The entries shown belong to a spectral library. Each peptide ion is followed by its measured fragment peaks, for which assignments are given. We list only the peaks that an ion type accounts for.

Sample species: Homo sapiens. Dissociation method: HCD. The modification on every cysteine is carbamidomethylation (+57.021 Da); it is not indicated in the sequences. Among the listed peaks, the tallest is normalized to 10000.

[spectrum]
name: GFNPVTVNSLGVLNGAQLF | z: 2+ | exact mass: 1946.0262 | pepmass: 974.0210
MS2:
mass_to_charge 120.081; y 8760; id imm(F)
mass_to_charge 129.066; y 1077; id internal GA
mass_to_charge 166.086; y 7090; id y1
mass_to_charge 169.134; y 6270; id internal PV-CO
mass_to_charge 172.072; y 864; id internal NG
mass_to_charge 177.103; y 7290; id a2
mass_to_charge 197.129; y 3252; id internal PV
mass_to_charge 200.103; y 911; id internal AQ
mass_to_charge 205.097; y 3770; id b2
mass_to_charge 212.104; y 800; id internal NP
mass_to_charge 214.156; y 2316; id internal QL-CO
mass_to_charge 242.149; y 2266; id internal QL
mass_to_charge 243.110; y 1525; id internal NGA
mass_to_charge 257.125; y 4922; id internal GAQ
mass_to_charge 262.120; y 1415; id internal FN
mass_to_charge 279.171; y 8843; id y2
mass_to_charge 280.166; y 7178; id internal PVT-H2O
mass_to_charge 298.177; y 3074; id internal PVT
mass_to_charge 311.172; y 5317; id internal NPV
mass_to_charge 319.140; y 6323; id b3
mass_to_charge 370.210; y 3828; id internal GAQL
mass_to_charge 371.168; y 3938; id internal NGAQ
mass_to_charge 389.217; y 5391; id y3-H2O
mass_to_charge 397.248; y 694; id internal PVTV
mass_to_charge 399.165; y 937; id b4-NH3
mass_to_charge 407.232; y 3914; id y3
mass_to_charge 416.194; y 4636; id b4
mass_to_charge 487.267; y 4514; id a5
mass_to_charge 498.235; y 9619; id b5-NH3
mass_to_charge 511.288; y 1223; id internal PVTVN
mass_to_charge 515.264; y 5127; id b5
mass_to_charge 535.289; y 887; id y5
mass_to_charge 588.317; y 1000; id a6
mass_to_charge 598.302; y 2842; id b6-H2O
mass_to_charge 599.286; y 5591; id b6-NH3
mass_to_charge 616.309; y 5513; id b6
mass_to_charge 649.335; y 4004; id y6
mass_to_charge 697.367; y 9102; id b7-H2O
mass_to_charge 698.360; y 10000; id b7-NH3
mass_to_charge 715.376; y 8252; id b7
mass_to_charge 762.415; y 6777; id y7
mass_to_charge 812.405; y 2527; id b8-NH3
mass_to_charge 829.420; y 1276; id b8
mass_to_charge 861.479; y 1003; id y8
mass_to_charge 918.506; y 3379; id y9
mass_to_charge 1011.535; y 1028; id b10-H2O
mass_to_charge 1012.526; y 2871; id b10-NH3
mass_to_charge 1118.627; y 822; id y11
mass_to_charge 1232.664; y 4160; id y12
ID confidence: 99%